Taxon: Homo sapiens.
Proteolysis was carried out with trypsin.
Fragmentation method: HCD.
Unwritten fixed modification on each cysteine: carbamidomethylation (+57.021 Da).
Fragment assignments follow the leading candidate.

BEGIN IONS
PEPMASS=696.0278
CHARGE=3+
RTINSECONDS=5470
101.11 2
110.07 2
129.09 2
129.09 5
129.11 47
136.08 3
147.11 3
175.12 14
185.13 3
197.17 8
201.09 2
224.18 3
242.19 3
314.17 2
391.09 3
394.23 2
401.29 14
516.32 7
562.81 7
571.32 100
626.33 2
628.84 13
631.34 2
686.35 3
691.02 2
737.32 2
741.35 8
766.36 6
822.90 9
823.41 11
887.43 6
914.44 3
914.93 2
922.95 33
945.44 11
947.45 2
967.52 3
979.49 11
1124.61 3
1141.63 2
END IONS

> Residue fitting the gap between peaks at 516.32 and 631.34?
The distance between the peaks is 115.02, which fits the residue mass of aspartate (D), 115.03.

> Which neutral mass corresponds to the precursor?
2085.062 Da = 3 × (m/z − 1.00728).

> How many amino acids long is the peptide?
Residue count: 17.

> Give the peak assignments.
y9(2+) at 571.32 | y15(2+) at 922.95 | y1 at 175.12 | y3 at 401.29 | y10(2+) at 628.84 | y16(2+) at 979.49 | b8 at 945.44 | y13(2+) isotope at 823.41 | y13(2+) at 822.90 | int(PKERDD) at 741.35 | y4 at 516.32 | y9-NH3(2+) at 562.81 | y12(2+) at 766.36 | y14(2+) at 887.43 | y15-NH3(2+) at 914.44 | int(CDD) at 391.09 | b2-H2O at 224.18 | b2 at 242.19 | y11(2+) at 686.35 | y9-NH3 at 1124.61 | int(IA) at 185.13 | int(AE) at 201.09 | int(IAE) at 314.17 | int(PKERD) at 626.33 | y6(2+) at 394.23 | y9 at 1141.63 | y5 at 631.34

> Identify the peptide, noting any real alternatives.
1. KIAELCDDPKERDDILR, probability 99%

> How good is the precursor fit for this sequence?
The computed m/z is 696.0248; the error is therefore +4.4 ppm.

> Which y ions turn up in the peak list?
y1, y3, y4, y5, y6, y9, y10, y11, y12, y13, y14, y15 and y16.

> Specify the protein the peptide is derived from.
Vinculin (VCL, P18206), residues 417 to 433.